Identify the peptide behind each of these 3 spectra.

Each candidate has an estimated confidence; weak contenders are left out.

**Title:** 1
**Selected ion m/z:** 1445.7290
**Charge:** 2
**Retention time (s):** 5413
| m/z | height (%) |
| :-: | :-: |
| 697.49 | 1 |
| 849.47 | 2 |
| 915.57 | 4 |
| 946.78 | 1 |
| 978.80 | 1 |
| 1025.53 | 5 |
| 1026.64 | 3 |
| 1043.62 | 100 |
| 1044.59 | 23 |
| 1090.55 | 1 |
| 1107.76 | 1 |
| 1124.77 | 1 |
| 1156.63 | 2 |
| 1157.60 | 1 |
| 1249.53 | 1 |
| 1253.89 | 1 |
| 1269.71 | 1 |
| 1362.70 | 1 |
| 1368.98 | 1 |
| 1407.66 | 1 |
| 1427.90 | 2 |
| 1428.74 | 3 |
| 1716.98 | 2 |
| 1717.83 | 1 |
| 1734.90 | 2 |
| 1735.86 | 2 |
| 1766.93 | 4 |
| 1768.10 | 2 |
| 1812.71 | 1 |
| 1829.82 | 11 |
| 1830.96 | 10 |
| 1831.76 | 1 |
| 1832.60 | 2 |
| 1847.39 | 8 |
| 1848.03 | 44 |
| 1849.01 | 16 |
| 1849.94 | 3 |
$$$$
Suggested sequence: EGVVTPINWQPADDVIIPPSVSNDEAK
P(correct): 0.90
Alternative assignments: nothing close
Error: +1.3 ppm
Share of listed intensity explained: 81%
Bonds covered: 5 of 26
From protein: Peroxiredoxin PRX1, mitochondrial (PRX1, P34227)
Protein positions: 216-242
Observed mass: 2889.443 Da
Fragment ions: 849.47 y8, 1025.53 y10-H2O, 1026.64 y10-H2O iso1, 1043.62 y10, 1044.59 y10 iso1, 1156.63 y11, 1157.60 y11 iso1, 1269.71 y12, 1734.90 b16, 1735.86 b16 iso1, 1766.93 y17, 1768.10 y17 iso1, 1829.82 b17-H2O, 1848.03 b17, 1849.01 b17 iso1

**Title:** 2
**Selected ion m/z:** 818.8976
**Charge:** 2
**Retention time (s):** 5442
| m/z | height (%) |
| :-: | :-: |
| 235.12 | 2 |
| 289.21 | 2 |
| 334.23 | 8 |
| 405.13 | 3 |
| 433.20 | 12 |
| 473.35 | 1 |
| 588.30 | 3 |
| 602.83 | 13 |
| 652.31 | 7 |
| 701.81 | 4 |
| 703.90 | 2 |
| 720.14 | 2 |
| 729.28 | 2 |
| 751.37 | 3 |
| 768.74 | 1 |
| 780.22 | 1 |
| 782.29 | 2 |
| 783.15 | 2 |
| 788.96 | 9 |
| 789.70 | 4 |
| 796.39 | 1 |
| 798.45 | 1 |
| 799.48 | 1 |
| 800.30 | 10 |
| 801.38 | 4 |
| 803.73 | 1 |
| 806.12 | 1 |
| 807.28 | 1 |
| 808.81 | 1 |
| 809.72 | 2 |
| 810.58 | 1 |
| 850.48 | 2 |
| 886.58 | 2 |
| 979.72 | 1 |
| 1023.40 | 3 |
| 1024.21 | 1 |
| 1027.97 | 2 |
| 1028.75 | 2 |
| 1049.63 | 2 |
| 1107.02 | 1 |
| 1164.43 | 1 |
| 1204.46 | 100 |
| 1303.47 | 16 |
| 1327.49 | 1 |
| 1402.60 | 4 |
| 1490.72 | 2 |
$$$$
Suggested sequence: SFVVPQEVYDYYK
P(correct): 0.99
Alternative assignments: nothing close
Error: -0.9 ppm
Share of listed intensity explained: 72%
Bonds covered: 6 of 12
From protein: Transketolase 2 (TKL2, P33315)
Protein positions: 286-298
Observed mass: 1635.781 Da
Fragment ions: 334.23 b3, 405.13 a4, 433.20 b4, 588.30 y4, 602.83 y9²⁺, 652.31 y10²⁺, 701.81 y11²⁺, 751.37 y5, 886.58 b8, 1049.63 b9, 1204.46 y9, 1303.47 y10, 1402.60 y11, 1490.72 b12

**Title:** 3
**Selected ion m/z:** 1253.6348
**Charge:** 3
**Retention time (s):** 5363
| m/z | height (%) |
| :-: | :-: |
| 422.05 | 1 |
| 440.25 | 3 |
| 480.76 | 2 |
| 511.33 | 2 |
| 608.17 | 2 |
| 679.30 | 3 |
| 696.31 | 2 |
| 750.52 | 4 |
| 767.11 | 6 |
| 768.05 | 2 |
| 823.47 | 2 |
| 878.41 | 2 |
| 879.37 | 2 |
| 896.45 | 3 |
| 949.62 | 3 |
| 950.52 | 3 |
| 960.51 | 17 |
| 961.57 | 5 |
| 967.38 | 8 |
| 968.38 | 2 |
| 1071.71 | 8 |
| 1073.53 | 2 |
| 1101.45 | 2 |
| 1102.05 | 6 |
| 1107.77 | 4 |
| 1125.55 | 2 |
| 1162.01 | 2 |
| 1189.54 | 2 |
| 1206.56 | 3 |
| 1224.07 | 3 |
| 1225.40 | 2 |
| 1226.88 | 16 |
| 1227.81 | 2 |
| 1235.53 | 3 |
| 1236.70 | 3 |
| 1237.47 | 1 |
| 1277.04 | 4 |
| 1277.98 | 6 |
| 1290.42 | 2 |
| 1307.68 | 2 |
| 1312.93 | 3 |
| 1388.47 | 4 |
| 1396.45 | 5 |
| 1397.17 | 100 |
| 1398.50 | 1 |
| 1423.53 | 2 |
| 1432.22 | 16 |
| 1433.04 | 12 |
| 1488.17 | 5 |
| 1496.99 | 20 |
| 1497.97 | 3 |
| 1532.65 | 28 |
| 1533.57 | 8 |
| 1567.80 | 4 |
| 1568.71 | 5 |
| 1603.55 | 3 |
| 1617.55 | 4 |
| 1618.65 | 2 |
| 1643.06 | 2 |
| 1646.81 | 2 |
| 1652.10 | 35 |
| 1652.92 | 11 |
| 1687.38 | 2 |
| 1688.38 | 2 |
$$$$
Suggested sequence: QEQAPAAAEAPAATPAAAPASAAVLPTNFLPPPQHNDR
P(correct): 0.90
Alternative assignments: nothing close
Error: +0.4 ppm
Share of listed intensity explained: 70%
Bonds covered: 12 of 37
From protein: Actin cytoskeleton-regulatory complex protein SLA1 (SLA1, P32790)
Protein positions: 137-174
Observed mass: 3757.883 Da
Fragment ions: 608.17 b6-NH3, 679.30 b7-NH3, 878.41 b9-H2O, 879.37 b9-H2O iso1, 896.45 b9, 960.51 y8, 961.57 y8 iso1, 967.38 b10, 968.38 b10 iso1, 1071.71 y20²⁺, 1206.56 b13, 1226.88 y24²⁺, 1277.04 y25²⁺, 1312.93 y26²⁺, 1397.17 y28²⁺, 1432.22 y29²⁺, 1496.99 y30²⁺ or b32²⁺, 1532.65 y13, 1533.57 y13 iso1, 1567.80 y32²⁺, 1603.55 y33²⁺, 1617.55 b18, 1618.65 b18 iso1, 1652.10 y34²⁺, 1687.38 y35²⁺

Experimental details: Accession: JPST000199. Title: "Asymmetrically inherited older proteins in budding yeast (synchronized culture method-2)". Sampled organism(s): Saccharomyces cerevisiae. Proteolysis: trypsin. For these measurements the instrument was LTQ Orbitrap. Fragment masses are of low resolution, good to about 0.5 m/z.